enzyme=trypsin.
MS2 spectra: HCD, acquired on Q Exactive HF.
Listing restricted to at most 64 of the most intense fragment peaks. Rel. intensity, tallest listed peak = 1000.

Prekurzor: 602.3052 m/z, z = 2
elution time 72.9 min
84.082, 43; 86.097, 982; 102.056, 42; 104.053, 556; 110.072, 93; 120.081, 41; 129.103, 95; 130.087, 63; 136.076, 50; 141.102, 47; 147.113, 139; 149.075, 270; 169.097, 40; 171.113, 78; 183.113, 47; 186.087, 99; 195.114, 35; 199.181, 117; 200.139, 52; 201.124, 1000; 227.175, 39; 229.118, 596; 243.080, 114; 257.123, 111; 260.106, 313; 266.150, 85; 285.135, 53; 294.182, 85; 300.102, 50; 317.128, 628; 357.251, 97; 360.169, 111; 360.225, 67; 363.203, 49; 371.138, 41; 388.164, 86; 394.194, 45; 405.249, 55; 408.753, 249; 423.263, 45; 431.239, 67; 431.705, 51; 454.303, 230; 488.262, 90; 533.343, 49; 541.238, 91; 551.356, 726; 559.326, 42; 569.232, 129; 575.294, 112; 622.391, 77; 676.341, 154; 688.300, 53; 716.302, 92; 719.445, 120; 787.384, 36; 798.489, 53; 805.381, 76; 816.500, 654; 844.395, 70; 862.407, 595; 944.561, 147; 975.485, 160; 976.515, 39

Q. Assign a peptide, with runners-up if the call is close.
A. DLIGETSGHFK
Confidence in the match: 0.99

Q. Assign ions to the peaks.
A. 84.082 (imm(K-NH3)), 86.097 (imm(L/I)), 102.056 (imm(E)), 110.072 (imm(H)), 120.081 (imm(F)), 129.103 (y_1-H2O), 130.087 (y_1-NH3), 147.113 (y_1), 171.113 (internal IG), 199.181 (internal LI-CO), 201.124 (a_2), 227.175 (internal LI), 229.118 (b_2), 285.135 (internal HF), 294.182 (y_2), 394.194 (y_7-H2O²⁺), 431.239 (y_3), 431.705 (y_8²⁺), 488.262 (y_4), 575.294 (y_5), 676.341 (y_6), 805.381 (y_7), 844.395 (y_8-H2O), 862.407 (y_8), 975.485 (y_9)
Probable co-eluting peptide: MQGAPPAPPPLK [z=2] - 260.106 (b_2), 317.128 (b_3), 357.251 (y_3), 388.164 (b_4), 454.303 (y_4), 551.356 (y_5), 622.391 (y_6), 719.445 (y_7), 816.500 (y_8), 944.561 (y_10)